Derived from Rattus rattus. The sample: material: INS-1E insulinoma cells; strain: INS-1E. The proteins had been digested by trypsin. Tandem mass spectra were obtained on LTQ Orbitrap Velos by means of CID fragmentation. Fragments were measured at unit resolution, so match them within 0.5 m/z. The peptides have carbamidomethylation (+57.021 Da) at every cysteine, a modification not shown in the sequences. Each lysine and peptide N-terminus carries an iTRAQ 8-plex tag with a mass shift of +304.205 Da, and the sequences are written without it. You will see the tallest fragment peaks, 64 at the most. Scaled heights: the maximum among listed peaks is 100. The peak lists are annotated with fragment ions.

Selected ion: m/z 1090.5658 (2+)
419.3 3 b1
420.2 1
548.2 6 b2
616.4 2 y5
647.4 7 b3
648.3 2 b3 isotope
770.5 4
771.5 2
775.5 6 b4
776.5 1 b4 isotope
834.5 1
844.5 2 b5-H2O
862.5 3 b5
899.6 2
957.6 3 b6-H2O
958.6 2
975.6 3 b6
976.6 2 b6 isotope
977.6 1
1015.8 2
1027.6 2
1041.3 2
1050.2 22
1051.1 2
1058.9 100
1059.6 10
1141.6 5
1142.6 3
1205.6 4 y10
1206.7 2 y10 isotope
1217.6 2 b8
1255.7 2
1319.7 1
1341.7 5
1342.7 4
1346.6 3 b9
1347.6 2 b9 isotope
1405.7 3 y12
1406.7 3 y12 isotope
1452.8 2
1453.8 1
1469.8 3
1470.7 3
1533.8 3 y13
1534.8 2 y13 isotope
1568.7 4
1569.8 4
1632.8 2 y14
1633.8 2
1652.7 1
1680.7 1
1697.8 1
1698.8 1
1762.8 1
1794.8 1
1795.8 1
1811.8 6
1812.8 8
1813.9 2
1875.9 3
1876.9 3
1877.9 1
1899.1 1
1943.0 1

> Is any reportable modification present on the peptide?
Yes, the following: oxidation on M10.

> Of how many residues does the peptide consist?
16 residues.

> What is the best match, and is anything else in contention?
NEVQSLNQEM[+15.9949]ASLLQR (very strong)

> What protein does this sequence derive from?
Golgin subfamily A member 5 (Golga5, Q3ZU82, Rattus norvegicus), residues 234 to 249.